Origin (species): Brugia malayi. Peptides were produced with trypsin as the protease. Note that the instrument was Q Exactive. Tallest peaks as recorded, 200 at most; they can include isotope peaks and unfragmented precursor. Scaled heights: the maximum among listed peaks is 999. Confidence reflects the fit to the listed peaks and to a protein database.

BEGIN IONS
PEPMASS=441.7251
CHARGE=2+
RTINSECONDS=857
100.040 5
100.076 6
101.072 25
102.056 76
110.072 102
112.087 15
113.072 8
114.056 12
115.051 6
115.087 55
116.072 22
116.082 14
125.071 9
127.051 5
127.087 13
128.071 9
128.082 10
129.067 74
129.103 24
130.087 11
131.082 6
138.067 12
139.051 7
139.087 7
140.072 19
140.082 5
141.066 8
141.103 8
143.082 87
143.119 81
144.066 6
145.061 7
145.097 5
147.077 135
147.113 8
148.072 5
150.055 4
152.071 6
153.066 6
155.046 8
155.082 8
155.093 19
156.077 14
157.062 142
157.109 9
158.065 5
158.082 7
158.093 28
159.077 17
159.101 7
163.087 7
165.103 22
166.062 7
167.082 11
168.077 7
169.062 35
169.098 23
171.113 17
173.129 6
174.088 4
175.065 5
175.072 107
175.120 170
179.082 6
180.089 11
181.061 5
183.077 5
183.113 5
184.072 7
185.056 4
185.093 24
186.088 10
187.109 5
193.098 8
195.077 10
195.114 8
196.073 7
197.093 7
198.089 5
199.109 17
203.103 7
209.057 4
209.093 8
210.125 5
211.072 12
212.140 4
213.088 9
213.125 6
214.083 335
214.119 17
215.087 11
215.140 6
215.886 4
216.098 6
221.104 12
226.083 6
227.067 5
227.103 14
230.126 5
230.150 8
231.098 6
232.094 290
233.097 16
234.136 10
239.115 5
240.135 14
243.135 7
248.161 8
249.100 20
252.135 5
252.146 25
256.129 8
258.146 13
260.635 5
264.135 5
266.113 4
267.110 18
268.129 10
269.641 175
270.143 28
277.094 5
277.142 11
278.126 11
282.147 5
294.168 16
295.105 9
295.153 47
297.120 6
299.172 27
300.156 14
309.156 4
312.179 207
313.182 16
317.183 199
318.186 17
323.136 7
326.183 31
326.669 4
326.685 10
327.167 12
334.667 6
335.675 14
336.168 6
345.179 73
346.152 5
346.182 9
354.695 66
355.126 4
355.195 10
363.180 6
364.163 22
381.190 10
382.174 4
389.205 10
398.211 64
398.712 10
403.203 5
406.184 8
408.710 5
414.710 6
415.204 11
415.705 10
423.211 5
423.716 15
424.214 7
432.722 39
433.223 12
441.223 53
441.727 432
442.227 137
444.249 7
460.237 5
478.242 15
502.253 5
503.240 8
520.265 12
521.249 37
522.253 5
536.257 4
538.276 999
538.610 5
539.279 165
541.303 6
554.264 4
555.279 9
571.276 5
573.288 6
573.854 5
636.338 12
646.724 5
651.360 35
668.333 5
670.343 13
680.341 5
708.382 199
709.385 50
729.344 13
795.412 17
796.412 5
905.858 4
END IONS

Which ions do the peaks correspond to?
175.120 y1, 312.179 y2, 538.276 y4, 269.641 y4^2, 651.360 y5, 326.183 y5^2, 708.382 y6, 354.695 y6^2, 795.412 y7, 398.211 y7^2, 175.072 b2, 232.094 b3, 345.179 b4, 571.276 b6, 157.109 y1-H2O, 158.093 y1-NH3, 294.168 y2-H2O, 295.153 y2-NH3, 423.211 y3-H2O, 520.265 y4-H2O, 521.249 y4-NH3, 260.635 y4-H2O^2, 389.205 y7-H2O^2, 157.062 b2-H2O, 214.083 b3-H2O, 327.167 b4-H2O, 147.077 a2, 317.183 a4, 432.722 prec-H2O^2, 441.727 prec^2, 127.051 internal-SG-H2O, 143.119 internal-GL-CO, 145.061 internal-SG, 171.113 internal-GL, 199.109 internal-PE-CO, 209.093 internal-PE-H2O, 227.103 internal-PE, 239.115 internal-EH-CO, 240.135 internal-SGL-H2O, 249.100 internal-EH-H2O, 258.146 internal-SGL, 267.110 internal-EH, 346.152 internal-PEH-H2O, 364.163 internal-PEH, 102.056 Imm-E, 110.072 Imm-H, 112.087 Imm-R-NH3, 158.065 b2-H2O+i, 215.087 b3-H2O+i, 233.097 b3+i, 270.143 y4^2+i, 313.182 y2+i, 318.186 a4+i, 326.685 y5^2+i, 346.182 b4+i, 355.195 y6^2+i, 398.712 y7^2+i, 433.223 prec-H2O^2+i, 442.227 prec^2+i, 522.253 y4-NH3+i, 539.279 y4+i, 709.385 y6+i, 796.412 y7+i

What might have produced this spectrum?
SSGLPEHR
Certainty: 0.99
Other contenders: none close